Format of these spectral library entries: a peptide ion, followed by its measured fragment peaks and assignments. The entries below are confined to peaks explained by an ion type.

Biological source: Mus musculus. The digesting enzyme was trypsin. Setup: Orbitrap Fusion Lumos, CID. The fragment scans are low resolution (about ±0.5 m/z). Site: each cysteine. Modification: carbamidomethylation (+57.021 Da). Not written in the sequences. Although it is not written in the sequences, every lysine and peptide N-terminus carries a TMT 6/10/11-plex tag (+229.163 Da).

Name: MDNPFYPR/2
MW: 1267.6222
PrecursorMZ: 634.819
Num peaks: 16
255.1 11 y(2)-NH3
272.3 8 y(2)
361.2 7 b(1)
476.2 100 b(2)
477.2 8 b(2) isotope
590.2 32 b(3)
625.9 51 precursor-H2O 2+
679.3 18 y(5)
680.4 8 y(5) isotope
776.3 7 y(6)-NH3
793.4 100 y(6)
794.4 21 y(6) isotope
806.4 7 a(5)
834.4 23 b(5)
908.3 12 y(7)
997.5 29 b(6)
Assignment confidence: very likely

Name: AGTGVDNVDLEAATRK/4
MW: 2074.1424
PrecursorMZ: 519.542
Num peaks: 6
376.2 12 y(1)
472.4 71 b(8) 2+
509.2 32 y(7) 2+
566.8 100 y(8) 2+
844.4 18 b(7)
845.5 8 b(7) isotope
Assignment confidence: near certain

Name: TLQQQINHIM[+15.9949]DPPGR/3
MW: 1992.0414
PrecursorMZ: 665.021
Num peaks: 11
408.2 3 y(4)-H2O
426.2 54 y(4)
427.1 7 y(4) isotope
526.8 2 y(9) 2+
572.3 2 b(3)
596.9 10 b(8) 2+
647.3 6 y(11) 2+
653.5 9 b(9) 2+
688.3 2 y(6)
727.0 2 b(10) 2+
784.5 100 b(11) 2+
Assignment confidence: near certain

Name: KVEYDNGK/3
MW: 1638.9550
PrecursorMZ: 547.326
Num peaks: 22
294.1 16 b(1) 2+
376.3 35 y(1)
377.2 10 y(1) isotope
408.3 100 b(3) 2+
433.3 27 y(2)
434.4 5 y(2) isotope
490.0 33 b(4) 2+
529.3 53 y(3)-H2O
530.3 22 y(3)-H2O isotope
541.5 69 precursor-H2O 3+
587.3 7 b(1)
604.4 18 b(6) 2+
633.0 8 b(7) 2+
662.3 24 y(4)
663.2 6 y(4) isotope
825.4 22 y(5)
826.4 8 y(5) isotope
936.5 22 y(6)-H2O
937.4 13 y(6)-H2O isotope
954.4 7 y(6)
1053.5 8 y(7)
1093.7 6 b(5)
Assignment confidence: near certain

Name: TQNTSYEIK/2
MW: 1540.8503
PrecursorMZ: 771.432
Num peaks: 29
331.2 20 b(1)
376.3 53 y(1)
459.3 13 b(2)
489.3 58 y(2)
490.2 8 y(2) isotope
545.2 7 a(3)
573.3 24 b(3)
618.4 27 y(3)
646.4 9 a(4)
674.4 21 b(4)
743.4 13 b(5)-H2O
761.3 12 b(5)
762.4 55 precursor-H2O 2+
781.5 18 y(4)
868.5 33 y(5)
906.4 8 b(6)-H2O
924.4 20 b(6)
969.5 35 y(6)
970.4 7 y(6) isotope
1025.5 9 a(7)
1053.4 100 b(7)
1054.4 17 b(7) isotope
1083.5 32 y(7)
1084.5 7 y(7) isotope
1166.5 56 b(8)
1167.5 15 b(8) isotope
1194.5 9 y(8)-NH3
1211.6 30 y(8)
1212.6 7 y(8) isotope
Assignment confidence: near certain